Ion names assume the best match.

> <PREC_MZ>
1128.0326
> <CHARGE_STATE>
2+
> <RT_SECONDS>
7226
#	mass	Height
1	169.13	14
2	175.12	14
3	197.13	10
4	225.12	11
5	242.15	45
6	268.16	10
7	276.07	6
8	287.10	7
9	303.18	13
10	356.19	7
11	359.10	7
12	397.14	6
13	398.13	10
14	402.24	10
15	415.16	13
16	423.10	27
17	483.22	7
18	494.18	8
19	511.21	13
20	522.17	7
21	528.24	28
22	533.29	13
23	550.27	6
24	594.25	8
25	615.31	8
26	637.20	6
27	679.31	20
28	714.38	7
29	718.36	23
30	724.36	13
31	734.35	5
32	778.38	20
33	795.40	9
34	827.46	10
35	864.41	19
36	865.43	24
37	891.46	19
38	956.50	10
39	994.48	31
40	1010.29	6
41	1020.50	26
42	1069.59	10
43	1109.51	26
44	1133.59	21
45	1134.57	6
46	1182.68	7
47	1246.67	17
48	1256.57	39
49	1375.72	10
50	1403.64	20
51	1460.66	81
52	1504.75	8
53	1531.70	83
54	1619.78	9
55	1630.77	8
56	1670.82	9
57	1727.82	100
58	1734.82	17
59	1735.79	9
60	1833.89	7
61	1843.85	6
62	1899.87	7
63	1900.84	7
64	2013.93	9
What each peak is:
175.12 → y1 +R
303.18 → y2 +Q
402.24 → y3 +V
533.29 → y4 +M
718.36 → y6 +GQ
865.43 → y7 +F
994.48 → y8 +E
1109.51 → y9 +D
1256.57 → y10 +F
1403.64 → y11 +F
1460.66 → y12 +G
1531.70 → y13 +A
1630.77 → y14 +V
1727.82 → y15 +P
864.41 → y15²⁺
1899.87 → y17 +GD
242.15 → b2 +IQ
356.19 → b3 +N
528.24 → b5 +GD
724.36 → b7 +PV
795.40 → b8 +A
225.12 → b2-NH3
511.21 → b5-NH3
778.38 → b8-NH3
169.13 → internal PV-CO
197.13 → internal PV
268.16 → internal PVA
287.10 → internal NGD
415.16 → internal QNGD
What it could be:
1) IQNGDPVAGFFDEFGQMVQR | 99%
Elemental formula: C100H147N27O31S | Precursor error: +1.3 ppm | Intensity explained: 66% | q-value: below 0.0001 | Organism: Bacillus atrophaeus | Precursor neutral mass: 2254.051 Da
Another precursor seems to contribute: C[Carbamidomethyl]DM[Oxidation]VDDEELLELVEM[Oxidation]EVR, charge 2, m/z 1128.48; its peaks: b2 276.07, b3 423.10, b4 522.17, y4 550.27, b5 637.20, y5 679.31, y7 891.46, y8 1020.50, y9 1133.59, y10 1246.67, y11 1375.72, y12 1504.75, y13 1619.78, y14 1734.82

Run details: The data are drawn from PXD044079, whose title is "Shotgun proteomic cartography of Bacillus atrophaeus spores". The sample is from Bacillus atrophaeus ATCC 9372. Sample details: strain: ATCC 9372; material: spores; extract: SDS-PAGE single band, trypsin digest. For digestion, trypsin was used. Mass spectrometer used: Q Exactive HF.